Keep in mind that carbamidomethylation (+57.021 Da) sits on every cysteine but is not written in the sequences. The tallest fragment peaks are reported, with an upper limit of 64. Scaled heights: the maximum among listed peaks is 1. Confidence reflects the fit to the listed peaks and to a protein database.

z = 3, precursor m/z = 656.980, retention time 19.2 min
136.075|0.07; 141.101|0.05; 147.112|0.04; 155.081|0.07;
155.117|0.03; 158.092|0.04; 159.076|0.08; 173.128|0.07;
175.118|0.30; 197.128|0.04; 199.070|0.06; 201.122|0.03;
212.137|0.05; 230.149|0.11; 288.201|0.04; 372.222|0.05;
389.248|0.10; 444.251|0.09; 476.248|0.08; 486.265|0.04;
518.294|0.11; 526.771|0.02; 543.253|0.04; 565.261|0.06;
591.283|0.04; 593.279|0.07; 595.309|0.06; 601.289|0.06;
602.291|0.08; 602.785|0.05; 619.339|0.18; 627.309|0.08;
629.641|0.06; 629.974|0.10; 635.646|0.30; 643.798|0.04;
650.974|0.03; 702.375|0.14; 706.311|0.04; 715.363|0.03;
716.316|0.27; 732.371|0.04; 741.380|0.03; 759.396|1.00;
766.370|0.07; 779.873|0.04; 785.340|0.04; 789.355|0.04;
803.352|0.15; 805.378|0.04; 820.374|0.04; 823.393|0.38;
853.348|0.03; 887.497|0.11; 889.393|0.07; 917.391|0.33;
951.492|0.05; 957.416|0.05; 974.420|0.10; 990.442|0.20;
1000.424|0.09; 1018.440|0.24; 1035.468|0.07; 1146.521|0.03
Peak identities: 759.396 -> y7-64, 823.393 -> y7, 917.391 -> b8, 635.646 -> precursor-64^3+, 175.118 -> y1, 716.316 -> b6, 1018.440 -> b9, 990.442 -> a9, 619.339 -> y5, 803.352 -> b7, 702.375 -> y6-64, 518.294 -> y4, 230.149 -> internal-TK, 389.248 -> y3, 1000.424 -> b9-18, 444.251 -> y8-64^2+, 627.309 -> y11^2+, 476.248 -> y8^2+, 766.370 -> y6, 593.279 -> b11-18^2+, 173.128 -> internal-SI-28, 889.393 -> b16-17^2+, 601.289 -> b5, 199.070 -> b2-18, 565.261 -> b10-17^2+, 595.309 -> y11-64^2+, 212.137 -> internal-TK-18, 951.492 -> y8, 372.222 -> y3-17, 158.092 -> y1-17, 486.265 -> b4, 785.340 -> b7-18, 805.378 -> y7-18, 288.201 -> y2, 820.374 -> y14^2+, 650.974 -> precursor-18^3+, 201.122 -> internal-SI, 1146.521 -> b10, 526.771 -> y9^2+
Likeliest peptide: [+42.0106]-SSIRDDSNTKGM[+15.9949]TETIR (prob. 0.99)
Theoretical neutral mass: 1967.9218 Da
Intensity explained: 79%
Bond coverage: 14 of 16
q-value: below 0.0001
Protein: Mitochondrial carrier protein (PHATRDRAFT_39648, B7G988)
Residues: 2-18
Protein's organism: Phaeodactylum tricornutum
Order not fixed by the main ion series: S1-I3

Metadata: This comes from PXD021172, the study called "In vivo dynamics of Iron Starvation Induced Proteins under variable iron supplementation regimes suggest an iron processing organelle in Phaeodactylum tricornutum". The sample analysed here came from Phaeodactylum tricornutum. Experimental condition: material: cells. Cleavage enzyme: trypsin. Measurements were performed with Q Exactive Plus as the instrument.